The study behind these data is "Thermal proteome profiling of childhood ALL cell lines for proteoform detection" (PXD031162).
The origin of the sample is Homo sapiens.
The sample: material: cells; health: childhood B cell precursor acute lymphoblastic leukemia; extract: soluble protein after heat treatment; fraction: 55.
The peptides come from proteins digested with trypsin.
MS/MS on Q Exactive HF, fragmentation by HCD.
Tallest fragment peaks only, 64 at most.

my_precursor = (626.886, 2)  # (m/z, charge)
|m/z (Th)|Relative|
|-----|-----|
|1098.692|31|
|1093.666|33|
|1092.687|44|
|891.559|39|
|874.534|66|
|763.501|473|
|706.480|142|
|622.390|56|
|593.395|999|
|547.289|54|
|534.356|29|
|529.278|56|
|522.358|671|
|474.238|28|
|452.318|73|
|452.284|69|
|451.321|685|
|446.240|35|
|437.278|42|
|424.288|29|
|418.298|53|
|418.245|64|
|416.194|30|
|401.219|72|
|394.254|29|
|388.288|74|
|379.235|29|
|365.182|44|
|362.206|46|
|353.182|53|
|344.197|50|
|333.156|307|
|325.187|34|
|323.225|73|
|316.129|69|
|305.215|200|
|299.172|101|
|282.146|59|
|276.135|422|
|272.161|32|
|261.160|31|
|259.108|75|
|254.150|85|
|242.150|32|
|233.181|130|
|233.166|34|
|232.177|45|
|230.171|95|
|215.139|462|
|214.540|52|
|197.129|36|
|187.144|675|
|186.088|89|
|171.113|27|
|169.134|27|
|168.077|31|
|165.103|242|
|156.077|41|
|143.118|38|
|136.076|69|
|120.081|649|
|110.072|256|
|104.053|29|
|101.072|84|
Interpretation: TIFQGIAAK[TMTpro]
Assignment confidence: 0.99
Competing matches: none in contention
Chemical formula: C52[13C]7H98N12[15N]2O15 | Explained intensity: 74% | Bonds covered: 7 of 8 | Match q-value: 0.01
Ions assigned: 101.072: Q immonium, 120.081: F immonium, 143.118: int. GI-28, 171.113: int. GI, 186.088: int. QG, 187.144: a2, 197.129: b2-18, 215.139: b2, 233.166: int. IF-28, 242.150: int. GIA, 261.160: int. IF, 276.135: int. FQ, 299.172: int. QGI, 305.215: cleaved tag, 333.156: int. FQG, 344.197: b3-18, 362.206: b3, 446.240: int. IFQG, 451.321: y1, 522.358: y2, 529.278: b5-18, 547.289: b5, 593.395: y3, 706.480: y4, 763.501: y5, 874.534: y6-17, 891.559: y6